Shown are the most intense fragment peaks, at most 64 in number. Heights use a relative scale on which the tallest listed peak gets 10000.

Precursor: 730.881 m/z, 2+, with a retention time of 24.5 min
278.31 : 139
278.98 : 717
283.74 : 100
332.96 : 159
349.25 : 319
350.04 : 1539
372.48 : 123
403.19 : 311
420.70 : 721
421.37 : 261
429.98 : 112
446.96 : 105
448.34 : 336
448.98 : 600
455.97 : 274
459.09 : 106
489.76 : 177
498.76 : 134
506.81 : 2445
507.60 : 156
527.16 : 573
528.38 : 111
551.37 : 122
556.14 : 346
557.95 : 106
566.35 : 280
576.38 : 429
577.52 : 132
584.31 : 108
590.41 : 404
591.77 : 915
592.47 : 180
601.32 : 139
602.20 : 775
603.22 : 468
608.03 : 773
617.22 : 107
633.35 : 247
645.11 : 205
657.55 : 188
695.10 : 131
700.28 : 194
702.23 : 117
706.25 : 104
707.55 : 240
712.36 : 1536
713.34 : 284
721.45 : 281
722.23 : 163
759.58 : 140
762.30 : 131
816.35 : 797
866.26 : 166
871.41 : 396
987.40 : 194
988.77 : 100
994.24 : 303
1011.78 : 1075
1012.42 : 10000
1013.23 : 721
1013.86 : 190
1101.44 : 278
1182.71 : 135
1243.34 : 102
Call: YDAVPVGHYGLAAK
Reliability: 99%
PTMs: none
Chemical formula: C68H101N17O19
Matched intensity: 55%
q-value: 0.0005
Protein: Ribonuclease R (rnr, A0A2T5IN73)
Location: 551-564
Residues the ladder does not order: Y1-D2, P5-V6, G7-K14
Assigned peaks: b2 at 278.98, b3 at 350.04, b4 at 448.98, y10++ at 506.81, y11++ at 556.14, y12++ at 591.77, b6 at 645.11, y8 at 816.35, y10 at 1012.42, y10 13C at 1013.23

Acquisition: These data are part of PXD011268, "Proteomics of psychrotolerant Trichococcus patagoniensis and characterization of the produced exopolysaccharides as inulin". The origin of the sample is Trichococcus patagoniensis. Conditions of this sample: strain: DSM 18806T; material: cells; treatment: growth at 30 °C; extract: French press lysate, in-gel tryptic digest; fraction: gel slice a. Digest: trypsin. Mass spectrometer LTQ Orbitrap, fragmentation CID. MS2 resolution: low (0.5 m/z tolerance).